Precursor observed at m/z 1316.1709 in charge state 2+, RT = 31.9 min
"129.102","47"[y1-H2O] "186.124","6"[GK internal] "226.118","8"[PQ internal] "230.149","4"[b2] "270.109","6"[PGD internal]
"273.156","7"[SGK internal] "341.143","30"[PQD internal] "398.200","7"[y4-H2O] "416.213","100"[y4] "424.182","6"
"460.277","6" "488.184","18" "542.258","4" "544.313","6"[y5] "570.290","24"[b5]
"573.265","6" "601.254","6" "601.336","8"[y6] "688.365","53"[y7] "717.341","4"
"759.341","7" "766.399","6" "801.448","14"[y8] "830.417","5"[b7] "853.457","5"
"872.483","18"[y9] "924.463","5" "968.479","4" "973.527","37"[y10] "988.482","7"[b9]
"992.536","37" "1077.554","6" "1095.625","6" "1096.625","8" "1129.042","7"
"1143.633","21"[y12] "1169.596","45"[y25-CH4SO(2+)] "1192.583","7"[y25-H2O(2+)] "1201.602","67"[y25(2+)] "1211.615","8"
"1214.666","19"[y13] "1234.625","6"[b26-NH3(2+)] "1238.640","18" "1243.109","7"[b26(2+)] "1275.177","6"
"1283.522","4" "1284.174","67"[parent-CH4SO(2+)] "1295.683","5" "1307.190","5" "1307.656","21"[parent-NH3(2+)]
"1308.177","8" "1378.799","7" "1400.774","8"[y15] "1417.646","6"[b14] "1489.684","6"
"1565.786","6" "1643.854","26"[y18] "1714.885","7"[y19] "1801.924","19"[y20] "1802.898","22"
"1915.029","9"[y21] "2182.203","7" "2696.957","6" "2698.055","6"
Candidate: TKPQDM[Oxidation]ISAGGESVAGITAISGKPGDK
Match confidence: 99%
Other contenders: nothing close
Mods: oxidation on M6
Mass error: +1.9 ppm
Bonds covered: 17 of 26
From protein: Calpastatin (CAST, P20810)
Location: 101-127
Organism: Homo sapiens
Neutral mass: 2630.327 Da
Stretches of unproven order: T1-K2, P3-D5, G10-E12, S13-V14, G16-I17, P24-D26

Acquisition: The analysed material came from Homo sapiens. Sample conditions: run type: fraction series; strain: HCCLM3; material: cells; health: hepatocellular carcinoma; method: Q Exactive, data-dependent LC-MS/MS. Which fragmentation method? HCD.